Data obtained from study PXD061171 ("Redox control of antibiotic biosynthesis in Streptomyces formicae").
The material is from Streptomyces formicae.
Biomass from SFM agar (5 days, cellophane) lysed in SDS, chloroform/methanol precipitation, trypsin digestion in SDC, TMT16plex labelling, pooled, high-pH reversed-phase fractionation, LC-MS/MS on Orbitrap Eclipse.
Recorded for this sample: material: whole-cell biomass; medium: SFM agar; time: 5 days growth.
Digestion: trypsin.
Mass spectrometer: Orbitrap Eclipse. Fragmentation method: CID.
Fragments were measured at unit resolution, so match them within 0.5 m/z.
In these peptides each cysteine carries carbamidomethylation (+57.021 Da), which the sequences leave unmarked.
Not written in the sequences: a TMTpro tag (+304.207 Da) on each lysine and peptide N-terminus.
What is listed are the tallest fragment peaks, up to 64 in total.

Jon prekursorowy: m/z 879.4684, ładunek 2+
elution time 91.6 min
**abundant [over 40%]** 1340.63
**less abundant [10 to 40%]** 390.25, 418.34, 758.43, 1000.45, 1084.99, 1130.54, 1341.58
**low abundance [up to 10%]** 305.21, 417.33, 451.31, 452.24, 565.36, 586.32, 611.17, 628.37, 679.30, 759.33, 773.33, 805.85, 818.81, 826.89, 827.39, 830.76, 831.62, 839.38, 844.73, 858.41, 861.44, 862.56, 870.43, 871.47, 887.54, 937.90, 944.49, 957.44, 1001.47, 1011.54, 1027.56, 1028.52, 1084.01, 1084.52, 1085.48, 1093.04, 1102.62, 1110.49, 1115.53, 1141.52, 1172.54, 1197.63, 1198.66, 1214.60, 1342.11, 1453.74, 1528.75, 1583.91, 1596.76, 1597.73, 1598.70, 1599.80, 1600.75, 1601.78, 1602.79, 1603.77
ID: LPAGDEGWPGWLR (very high, 99%)
Mods: only the fixed ones
Elemental formula: C76[13C]7H121N19[15N]2O21
Theoretical neutral mass: 1756.9221 Da
Backbone bonds with an ion: 8 of 12
Protein: Mycothiol-dependent maleylpyruvate isomerase metal-binding domain-containing protein (KY5_6069, A0A291QHU2)
Position in protein: 74-86
Species: Streptomyces formicae
Measured neutral mass: 1756.922 Da
Residues whose order the peaks leave open: P2-A3, P9-L12
Peaks accounted for: [(390.25, "a1"), (418.34, "b1"), (586.32, "b3"), (628.37, "y5"), (758.43, "b5"), (759.33, "b5 iso1"), (871.47, "y7"), (887.54, "b6"), (944.49, "b7"), (1000.45, "y8"), (1001.47, "y8 iso1"), (1102.62, "a8"), (1115.53, "y9"), (1130.54, "b8"), (1172.54, "y10"), (1340.63, "y12"), (1341.58, "y12 iso1"), (1453.74, "b11-NH3"), (1583.91, "b12")]